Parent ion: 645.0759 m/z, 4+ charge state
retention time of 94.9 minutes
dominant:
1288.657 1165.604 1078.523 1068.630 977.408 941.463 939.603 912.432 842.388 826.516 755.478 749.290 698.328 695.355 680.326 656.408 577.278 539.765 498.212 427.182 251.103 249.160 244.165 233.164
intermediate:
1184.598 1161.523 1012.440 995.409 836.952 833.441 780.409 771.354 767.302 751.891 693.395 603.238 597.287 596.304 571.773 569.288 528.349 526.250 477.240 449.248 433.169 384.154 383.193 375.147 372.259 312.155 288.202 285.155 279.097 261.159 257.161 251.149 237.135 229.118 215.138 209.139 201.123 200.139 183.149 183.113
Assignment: APVDDVTVDYLTPLHVAGHC[+57.0215]GNVK
How sure: 99%
Modified residues: carbamidomethylation on C20
Theoretical neutral mass: 2576.2693 Da
Share of listed intensity explained: 40%
Protein's organism: Mytilus edulis
Measured neutral mass: 2576.274 Da
Order not shown by the fragments: A1-D4, V8-D9, G18-H19, C20-K24
Annotated peaks: y(5) = 577.278; y(7) = 771.354; y(8) = 842.388; y(9) = 941.463; y(10) = 1078.523; y(10)²⁺ = 539.765; y(11)²⁺ = 596.304; y(12) = 1288.657; y(13)²⁺ = 695.355; y(14)²⁺ = 751.891; y(15)²⁺ = 833.441; b(4) = 383.193; b(5) = 498.212; b(6) = 597.287; b(7) = 698.328; b(9) = 912.432; b(7)-H2O = 680.326; a(6) = 569.288; internal PVD = 312.155; internal PVDD = 427.182; internal TPLH = 449.248; internal PVDDV = 526.250

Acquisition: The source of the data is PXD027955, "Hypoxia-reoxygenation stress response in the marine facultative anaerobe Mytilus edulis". Sample origin: Mytilus edulis. Cleavage enzyme: trypsin. Tandem mass spectra were obtained on Q Exactive.